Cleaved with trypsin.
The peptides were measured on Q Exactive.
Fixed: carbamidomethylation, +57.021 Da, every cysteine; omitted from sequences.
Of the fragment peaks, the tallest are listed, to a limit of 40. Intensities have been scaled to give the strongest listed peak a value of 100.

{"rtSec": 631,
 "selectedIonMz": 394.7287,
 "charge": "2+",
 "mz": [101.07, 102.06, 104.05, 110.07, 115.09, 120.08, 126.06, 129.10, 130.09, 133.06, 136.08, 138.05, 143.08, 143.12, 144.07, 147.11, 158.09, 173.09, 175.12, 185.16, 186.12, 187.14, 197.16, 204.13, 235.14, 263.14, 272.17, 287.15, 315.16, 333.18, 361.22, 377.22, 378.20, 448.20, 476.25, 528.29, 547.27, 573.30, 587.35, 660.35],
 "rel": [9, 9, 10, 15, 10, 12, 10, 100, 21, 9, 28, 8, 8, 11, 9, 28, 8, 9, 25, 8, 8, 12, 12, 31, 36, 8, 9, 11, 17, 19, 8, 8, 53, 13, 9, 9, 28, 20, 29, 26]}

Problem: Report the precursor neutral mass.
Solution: The value is 787.443 Da, the product of (m/z − 1.00728) and 2.

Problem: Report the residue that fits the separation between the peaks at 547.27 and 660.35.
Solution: Measured gap 113.08 versus residue mass 113.08: a match to leucine or isoleucine (L/I).

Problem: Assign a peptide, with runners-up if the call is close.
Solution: KLVDEGK (0.99)

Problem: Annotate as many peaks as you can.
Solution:
* 102.06 = E immonium
* 129.10 = y1-H2O
* 130.09 = y1-NH3
* 147.11 = y1
* 186.12 = y2-H2O
* 204.13 = y2
* 315.16 = y3-H2O
* 333.18 = y3
* 448.20 = y4
* 547.27 = y5
* 660.35 = y6

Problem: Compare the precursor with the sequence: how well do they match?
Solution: Expected m/z 394.7293; deviation -1.4 ppm.

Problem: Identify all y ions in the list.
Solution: y1, y2, y3, y4, y5 and y6.

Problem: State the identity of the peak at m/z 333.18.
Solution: m/z 333.18 is labelled y3, which refers to the last 3 residues (EGK), charge 1+.